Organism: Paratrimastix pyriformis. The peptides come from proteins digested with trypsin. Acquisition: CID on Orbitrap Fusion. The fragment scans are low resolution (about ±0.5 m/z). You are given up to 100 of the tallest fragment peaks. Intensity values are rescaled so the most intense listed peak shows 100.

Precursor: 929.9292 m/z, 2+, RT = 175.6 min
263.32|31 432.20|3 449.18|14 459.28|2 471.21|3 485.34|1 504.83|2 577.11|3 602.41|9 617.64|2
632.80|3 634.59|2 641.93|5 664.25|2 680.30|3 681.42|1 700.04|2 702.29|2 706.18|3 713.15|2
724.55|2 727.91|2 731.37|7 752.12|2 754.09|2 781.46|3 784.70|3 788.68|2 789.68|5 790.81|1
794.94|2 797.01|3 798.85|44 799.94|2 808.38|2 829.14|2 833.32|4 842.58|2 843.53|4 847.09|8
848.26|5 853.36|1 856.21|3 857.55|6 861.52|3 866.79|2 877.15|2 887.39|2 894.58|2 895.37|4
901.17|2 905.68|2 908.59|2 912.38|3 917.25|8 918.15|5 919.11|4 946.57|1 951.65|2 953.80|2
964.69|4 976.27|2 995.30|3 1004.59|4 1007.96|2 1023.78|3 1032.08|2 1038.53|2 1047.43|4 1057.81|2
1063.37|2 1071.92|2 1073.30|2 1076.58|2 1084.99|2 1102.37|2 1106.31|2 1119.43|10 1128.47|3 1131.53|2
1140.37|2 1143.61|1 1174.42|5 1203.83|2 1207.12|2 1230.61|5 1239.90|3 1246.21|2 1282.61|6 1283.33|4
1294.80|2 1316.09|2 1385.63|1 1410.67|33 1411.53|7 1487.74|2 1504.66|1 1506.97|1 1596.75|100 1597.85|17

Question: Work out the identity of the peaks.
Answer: y2 = 263.32, y3 = 449.18, y8 = 1128.47, b4 = 602.41, b5 = 731.37, b7 = 1004.59, b8 = 1119.43, b9 = 1282.61, b10 = 1410.67, b11 = 1596.75, b3-H2O = 471.21, b10 13C = 1411.53, b11 13C = 1597.85

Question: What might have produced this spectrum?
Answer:
1. [TMT6plex]-DSGIEWSDYQWPF (confidence 0.99)

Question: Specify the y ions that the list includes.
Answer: y2, y3 and y8.

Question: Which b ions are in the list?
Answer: b4, b5, b7, b8, b9, b10 and b11.

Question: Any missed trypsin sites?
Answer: None were missed.